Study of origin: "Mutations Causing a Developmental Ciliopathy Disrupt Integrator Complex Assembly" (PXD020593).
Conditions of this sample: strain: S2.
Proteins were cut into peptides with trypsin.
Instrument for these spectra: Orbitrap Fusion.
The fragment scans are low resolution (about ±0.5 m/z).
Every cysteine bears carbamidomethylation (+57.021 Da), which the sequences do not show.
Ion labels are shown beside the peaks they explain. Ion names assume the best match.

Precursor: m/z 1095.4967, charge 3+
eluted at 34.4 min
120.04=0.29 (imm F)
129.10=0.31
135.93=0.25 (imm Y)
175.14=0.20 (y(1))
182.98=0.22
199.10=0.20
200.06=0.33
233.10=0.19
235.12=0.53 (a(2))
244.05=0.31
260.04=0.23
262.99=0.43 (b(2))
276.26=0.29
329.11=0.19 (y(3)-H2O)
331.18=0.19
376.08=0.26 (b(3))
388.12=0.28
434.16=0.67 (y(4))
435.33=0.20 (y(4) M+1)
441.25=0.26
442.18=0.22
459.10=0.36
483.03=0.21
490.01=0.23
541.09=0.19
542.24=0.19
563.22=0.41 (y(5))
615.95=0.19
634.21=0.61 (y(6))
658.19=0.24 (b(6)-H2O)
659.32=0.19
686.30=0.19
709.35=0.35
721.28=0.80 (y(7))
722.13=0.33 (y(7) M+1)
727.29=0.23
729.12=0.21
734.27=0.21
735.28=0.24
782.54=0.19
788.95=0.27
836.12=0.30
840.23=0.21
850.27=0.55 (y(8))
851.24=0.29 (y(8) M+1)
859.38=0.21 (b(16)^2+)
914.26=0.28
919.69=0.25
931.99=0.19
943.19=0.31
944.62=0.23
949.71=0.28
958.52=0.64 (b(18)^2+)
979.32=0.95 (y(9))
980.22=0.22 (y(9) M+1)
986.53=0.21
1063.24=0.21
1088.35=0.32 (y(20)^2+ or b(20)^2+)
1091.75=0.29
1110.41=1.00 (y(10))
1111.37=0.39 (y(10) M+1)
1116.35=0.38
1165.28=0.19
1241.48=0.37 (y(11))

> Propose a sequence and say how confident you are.
DFINGELLAHLYASGDQAQMMEESAESATR
Probability correct: 99%

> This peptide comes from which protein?
Dynamin (shi, P27619, Drosophila melanogaster), residues 686 to 715; it is shared, with other genes numbering 1.

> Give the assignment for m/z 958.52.
The ion b(18)^2+ gives the peak at m/z 958.52; it corresponds to the first 18 residues (DFINGELLAHLYASGDQA), charge 2+.

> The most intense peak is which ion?
m/z 1110.41 is assigned as y(10), that is, the last 10 residues (MEESAESATR), charge 1+.